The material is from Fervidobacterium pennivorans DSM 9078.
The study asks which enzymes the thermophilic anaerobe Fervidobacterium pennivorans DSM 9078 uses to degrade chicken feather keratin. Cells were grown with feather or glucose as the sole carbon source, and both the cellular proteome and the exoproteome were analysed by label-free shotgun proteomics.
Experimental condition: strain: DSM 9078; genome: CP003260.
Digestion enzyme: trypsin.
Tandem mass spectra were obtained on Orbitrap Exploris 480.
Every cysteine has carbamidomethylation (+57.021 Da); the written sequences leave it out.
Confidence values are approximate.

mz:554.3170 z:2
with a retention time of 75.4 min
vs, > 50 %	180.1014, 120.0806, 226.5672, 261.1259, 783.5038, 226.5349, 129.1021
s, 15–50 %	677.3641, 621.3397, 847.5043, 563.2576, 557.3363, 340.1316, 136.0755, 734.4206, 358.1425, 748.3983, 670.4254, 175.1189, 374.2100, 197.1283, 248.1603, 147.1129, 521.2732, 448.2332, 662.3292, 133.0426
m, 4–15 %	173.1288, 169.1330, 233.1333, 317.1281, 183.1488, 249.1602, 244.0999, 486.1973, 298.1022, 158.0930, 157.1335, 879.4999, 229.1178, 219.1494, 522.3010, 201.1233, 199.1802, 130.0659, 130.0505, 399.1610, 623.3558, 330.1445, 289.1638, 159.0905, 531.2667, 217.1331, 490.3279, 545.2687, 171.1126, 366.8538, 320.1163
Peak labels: 175.1189 is y1 +R | 621.3397 is y5 | 734.4206 is y6 +I | 847.5043 is y7 +L | 261.1259 is b2 +LM(+15.99) | 374.2100 is b3 +L | 158.0930 is y1-NH3 | 557.3363 is y5-CH4SO | 670.4254 is y6-CH4SO | 783.5038 is y7-CH4SO | 197.1283 is b2-CH4SO | 233.1333 is a2
Matches: {"LM(+15.99)LISVLM(+15.99)R": 0.98}
PTMs: oxidation on M2 and oxidation on M8
Formula: C48H90N12O13S2
Theoretical neutral mass: 1106.6192 Da
Precursor error: +0.2 ppm
Intensity explained: 29%
Bonds covered: 4 of 8
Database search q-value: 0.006
Taxon: Fervidobacterium pennivorans
Neutral mass: 1106.619 Da